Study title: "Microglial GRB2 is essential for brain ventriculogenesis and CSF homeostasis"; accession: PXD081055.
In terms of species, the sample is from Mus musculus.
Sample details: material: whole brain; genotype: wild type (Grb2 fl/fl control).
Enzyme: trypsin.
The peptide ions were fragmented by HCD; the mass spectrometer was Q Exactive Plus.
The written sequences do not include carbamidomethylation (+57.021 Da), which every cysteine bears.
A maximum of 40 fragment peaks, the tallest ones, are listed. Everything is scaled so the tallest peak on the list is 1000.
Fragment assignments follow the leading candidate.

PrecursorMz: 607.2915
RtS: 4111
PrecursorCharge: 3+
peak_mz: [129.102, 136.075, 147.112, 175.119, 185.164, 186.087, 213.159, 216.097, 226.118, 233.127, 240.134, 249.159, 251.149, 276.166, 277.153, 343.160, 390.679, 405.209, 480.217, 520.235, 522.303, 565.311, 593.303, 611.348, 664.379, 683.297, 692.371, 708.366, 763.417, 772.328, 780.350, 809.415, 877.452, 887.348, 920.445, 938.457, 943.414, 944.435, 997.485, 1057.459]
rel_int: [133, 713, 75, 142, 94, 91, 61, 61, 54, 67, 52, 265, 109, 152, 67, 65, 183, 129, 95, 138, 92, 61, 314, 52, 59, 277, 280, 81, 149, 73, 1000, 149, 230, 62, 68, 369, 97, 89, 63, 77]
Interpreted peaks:
* 136.075 = imm Y
* 175.119 = y1
* 185.164 = int. LV-CO
* 186.087 = int. AN
* 213.159 = int. LV
* 251.149 = b2
* 276.166 = y2
* 343.160 = int. GGDL
* 390.679 = y6^2
* 405.209 = y3
* 480.217 = b5
* 520.235 = y4
* 565.311 = a6
* 593.303 = b6
* 664.379 = a7
* 683.297 = y5
* 692.371 = b7
* 780.350 = y6
* 877.452 = b9
* 943.414 = y7
* 1057.459 = y8
Suggested sequence: LHGGDLVANYPYDETR [99%]
Mods: none
Precursor mass error: -0.6 ppm
Share of listed intensity explained: 68%
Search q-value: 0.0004
Taxon: Mus musculus